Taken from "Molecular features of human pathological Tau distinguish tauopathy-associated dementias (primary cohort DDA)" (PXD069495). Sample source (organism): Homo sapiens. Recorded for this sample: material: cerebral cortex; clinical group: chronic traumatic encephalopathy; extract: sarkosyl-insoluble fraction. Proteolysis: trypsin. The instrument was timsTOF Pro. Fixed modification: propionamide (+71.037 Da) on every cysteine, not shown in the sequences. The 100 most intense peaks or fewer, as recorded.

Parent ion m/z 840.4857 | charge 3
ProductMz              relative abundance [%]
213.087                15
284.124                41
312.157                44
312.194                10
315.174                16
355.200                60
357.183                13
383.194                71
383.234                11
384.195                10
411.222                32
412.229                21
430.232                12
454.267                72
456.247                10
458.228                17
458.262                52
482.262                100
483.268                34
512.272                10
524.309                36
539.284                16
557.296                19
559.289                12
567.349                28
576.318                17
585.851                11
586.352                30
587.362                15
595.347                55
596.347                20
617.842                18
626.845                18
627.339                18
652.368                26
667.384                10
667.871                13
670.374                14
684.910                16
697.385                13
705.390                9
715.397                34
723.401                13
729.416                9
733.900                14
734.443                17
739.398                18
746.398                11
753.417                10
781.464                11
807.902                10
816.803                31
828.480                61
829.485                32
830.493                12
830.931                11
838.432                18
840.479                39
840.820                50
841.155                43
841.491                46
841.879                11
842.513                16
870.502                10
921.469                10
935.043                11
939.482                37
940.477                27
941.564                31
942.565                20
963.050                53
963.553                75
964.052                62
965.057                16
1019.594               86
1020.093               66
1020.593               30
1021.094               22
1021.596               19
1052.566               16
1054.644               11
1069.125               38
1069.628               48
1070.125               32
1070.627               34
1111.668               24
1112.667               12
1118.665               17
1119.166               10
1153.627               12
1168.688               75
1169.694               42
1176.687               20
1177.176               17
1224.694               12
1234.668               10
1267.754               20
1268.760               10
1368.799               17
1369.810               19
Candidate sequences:
1) APDVVIGADTIVTVGGLILEKPVDK (prob. 99%)
Modified residues: none
Formula: C114H195N27O36
Error: +3.8 ppm
Explained intensity: 80%
Cleavages seen: 20 of 24
Source protein: Probable bifunctional dTTP/UTP pyrophosphatase/methyltransferase protein (ASMTL, O95671)
Observed mass: 2518.435 Da
Annotated peaks:
213.09,PD internal
284.12,b3
312.16,PDV internal
355.20,a4
383.19,b4
384.20,b4 isotope
411.22,PDVV internal
454.27,a5
458.26,y4
482.26,b5
483.27,b5 isotope
524.31,PDVVI internal
567.35,a6
586.35,y5
595.35,b6
596.35,b6 isotope
652.37,b7
684.91,y13^2+
697.39,y6-18
705.39,b8-18
715.40,y6
723.40,b8
734.44,y14^2+
816.80,y24^3+
828.48,y7
829.49,y7 isotope
830.49,y7 2nd isotope
838.43,b9
840.48,parent^3+
840.82,parent^3+ isotope
841.16,parent^3+ 2nd isotope
841.49,parent^3+ 3rd isotope
921.47,b10-18
939.48,b10
940.48,b10 isotope
941.56,y8
942.57,y8 isotope
963.05,y19^2+
963.55,y19^2+ isotope
964.05,y19^2+ 2nd isotope
1019.59,y20^2+
1020.09,y20^2+ isotope
1020.59,y20^2+ 2nd isotope
1021.09,y20^2+ 3rd isotope
1052.57,b11
1054.64,y9
1069.13,y21^2+
1069.63,y21^2+ isotope
1070.13,y21^2+ 2nd isotope
1070.63,y21^2+ 3rd isotope
1111.67,y10
1112.67,y10 isotope
1118.67,y22^2+
1119.17,y22^2+ isotope
1168.69,y11
1169.69,y11 isotope
1224.69,y24^2+
1234.67,b13-18
1267.75,y12
1268.76,y12 isotope
1368.80,y13
1369.81,y13 isotope